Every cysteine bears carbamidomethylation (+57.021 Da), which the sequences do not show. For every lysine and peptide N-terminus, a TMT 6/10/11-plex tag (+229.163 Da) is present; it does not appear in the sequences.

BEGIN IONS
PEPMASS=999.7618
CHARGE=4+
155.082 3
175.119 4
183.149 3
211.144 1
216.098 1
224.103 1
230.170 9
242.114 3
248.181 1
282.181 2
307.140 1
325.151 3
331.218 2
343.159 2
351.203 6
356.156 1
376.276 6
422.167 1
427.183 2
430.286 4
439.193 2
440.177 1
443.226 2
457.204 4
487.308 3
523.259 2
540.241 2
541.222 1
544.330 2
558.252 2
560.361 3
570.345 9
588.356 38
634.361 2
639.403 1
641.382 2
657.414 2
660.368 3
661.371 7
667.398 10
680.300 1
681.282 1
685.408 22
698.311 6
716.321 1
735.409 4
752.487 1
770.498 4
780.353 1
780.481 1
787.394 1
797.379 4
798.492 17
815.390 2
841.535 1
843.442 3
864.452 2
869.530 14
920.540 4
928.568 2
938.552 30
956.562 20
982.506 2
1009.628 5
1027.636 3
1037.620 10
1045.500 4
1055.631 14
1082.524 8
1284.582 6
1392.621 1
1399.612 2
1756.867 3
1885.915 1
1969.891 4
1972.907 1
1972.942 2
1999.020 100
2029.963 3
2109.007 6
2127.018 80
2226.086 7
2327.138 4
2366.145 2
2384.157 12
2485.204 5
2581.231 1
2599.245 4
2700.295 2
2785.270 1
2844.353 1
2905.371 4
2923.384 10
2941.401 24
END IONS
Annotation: 155.08 [internal PG] | 183.15 [internal PI-CO] | 211.14 [internal PI] | 216.10 [internal TN] | 224.10 [internal PGS-H2O] | 230.17 [whole tag] | 242.11 [internal PGS] | 282.18 [internal PIA] | 331.22 [b1] | 343.16 [internal PGST] | 376.28 [y1] | 430.29 [b2] | 457.20 [internal PGSTN] | 487.31 [b3] | 558.25 [internal PGSTNT] | 560.36 [a4] | 570.35 [b4-H2O] | 588.36 [b4] | 634.36 [y3] | 657.41 [a5] | 667.40 [b5-H2O] | 685.41 [b5] | 735.41 [y4] | 770.50 [a6] | 780.48 [b6-H2O] | 798.49 [b6] | 841.54 [a7] | 843.44 [internal PGSEKD] | 864.45 [y5] | 869.53 [b7] | 928.57 [a8] | 938.55 [b8-H2O] | 956.56 [b8] | 1027.64 [a9] | 1037.62 [b9-H2O] | 1055.63 [b9] | 1082.52 [y7] | 1284.58 [y9] | 1399.61 [y10] | 1756.87 [y11] | 1885.92 [y12] | 1972.94 [y13] | 2029.96 [y14] | 2109.01 [y15-H2O] | 2127.02 [y15] | 2226.09 [y16] | 2327.14 [y17] | 2366.15 [y18-H2O] | 2384.16 [y18] | 2485.20 [y19] | 2581.23 [y20-H2O] | 2599.25 [y20] | 2700.30 [y21] | 2844.35 [y23] | 2923.38 [y24-H2O] | 2941.40 [y24]
Ranked matches:
1. TVGTPIASVPGSTNTGTVPGSEKDSDSMETEEK (prob. 99%)
PTMs: only the fixed ones
Elemental formula: C159[13C]12H282N39[15N]3O64S
Theoretical neutral mass: 3995.0137 Da
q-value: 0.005
Protein: 26S proteasome non-ATPase regulatory subunit 1 (PSMD1, Q99460)
Location: 270-302
Protein's organism: Homo sapiens
Order not shown by the fragments: G11-S12, S25-D26, S27-M28

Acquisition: Sample: Homo sapiens. Experimental condition: material: esophageal biopsy; multiplexed: Barrett's esophagus, paired adjacent normal and non-Barrett's control biopsies. Protease used: trypsin. The data come from Q Exactive HF-X. Fragments with a clear isotope pattern were recalculated as singly charged ions.